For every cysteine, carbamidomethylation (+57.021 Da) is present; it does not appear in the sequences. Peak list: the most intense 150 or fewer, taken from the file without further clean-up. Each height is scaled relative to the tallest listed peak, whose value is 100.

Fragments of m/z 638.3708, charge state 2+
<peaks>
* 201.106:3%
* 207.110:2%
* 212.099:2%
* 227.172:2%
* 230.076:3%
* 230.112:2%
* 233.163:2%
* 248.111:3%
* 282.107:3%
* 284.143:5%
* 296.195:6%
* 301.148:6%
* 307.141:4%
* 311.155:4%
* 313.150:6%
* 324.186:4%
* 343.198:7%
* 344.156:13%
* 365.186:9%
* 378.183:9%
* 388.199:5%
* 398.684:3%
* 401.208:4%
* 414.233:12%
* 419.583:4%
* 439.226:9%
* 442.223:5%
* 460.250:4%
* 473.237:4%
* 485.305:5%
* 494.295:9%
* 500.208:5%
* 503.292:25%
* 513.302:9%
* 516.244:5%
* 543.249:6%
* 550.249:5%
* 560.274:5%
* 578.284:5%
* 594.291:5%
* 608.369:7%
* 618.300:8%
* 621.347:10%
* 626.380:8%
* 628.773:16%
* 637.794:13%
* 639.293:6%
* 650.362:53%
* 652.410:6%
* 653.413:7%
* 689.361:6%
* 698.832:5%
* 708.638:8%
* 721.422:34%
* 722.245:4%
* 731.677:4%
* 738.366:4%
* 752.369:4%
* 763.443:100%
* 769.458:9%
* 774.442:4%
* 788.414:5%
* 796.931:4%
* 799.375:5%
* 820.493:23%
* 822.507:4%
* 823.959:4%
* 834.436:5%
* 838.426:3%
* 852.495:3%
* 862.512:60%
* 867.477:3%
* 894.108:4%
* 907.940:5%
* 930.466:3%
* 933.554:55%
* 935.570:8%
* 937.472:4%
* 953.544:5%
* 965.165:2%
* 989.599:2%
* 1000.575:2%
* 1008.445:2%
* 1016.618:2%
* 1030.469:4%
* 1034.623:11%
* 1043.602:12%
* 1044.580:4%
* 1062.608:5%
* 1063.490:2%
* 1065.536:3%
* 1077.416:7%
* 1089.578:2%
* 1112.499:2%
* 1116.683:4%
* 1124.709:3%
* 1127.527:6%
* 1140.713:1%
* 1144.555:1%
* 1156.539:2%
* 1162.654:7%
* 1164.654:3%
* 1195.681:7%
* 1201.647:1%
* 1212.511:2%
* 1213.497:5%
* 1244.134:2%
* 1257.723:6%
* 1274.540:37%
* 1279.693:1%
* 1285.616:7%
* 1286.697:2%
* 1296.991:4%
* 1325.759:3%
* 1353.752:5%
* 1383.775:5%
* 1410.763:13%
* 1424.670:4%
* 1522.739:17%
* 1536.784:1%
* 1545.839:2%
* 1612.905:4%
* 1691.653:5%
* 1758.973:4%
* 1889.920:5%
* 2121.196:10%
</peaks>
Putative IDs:
1) ITQAVIFINTR 0.50
2) ITQAVIFLNTR 0.50
The I/L forms fit the peaks equally well.
Annotated peaks under the best match: 301.15 = int. TQA | 343.20 = b3 | 414.23 = b4 | 485.31 = a5 | 503.29 = y4 | 513.30 = b5 | 608.37 = b6-H2O | 626.38 = b6 | 650.36 = y5 | 763.44 = y6 | 862.51 = y7 | 933.55 = y8 | 1000.58 = b9 | 1043.60 = y9-H2O | 1044.58 = y9-NH3 | 1162.65 = y10

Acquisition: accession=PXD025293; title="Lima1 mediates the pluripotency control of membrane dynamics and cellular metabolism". Organism(s): Mus musculus. The sample: treatment: proximity-dependent biotinylation of Lima1 interactors; extract: anti-biotin antibody enrichment of biotinylated peptides. The proteins underwent trypsin digestion. Run on timsTOF Pro. Processing: isotope clusters collapsed and converted to charge 1; other peaks left as measured.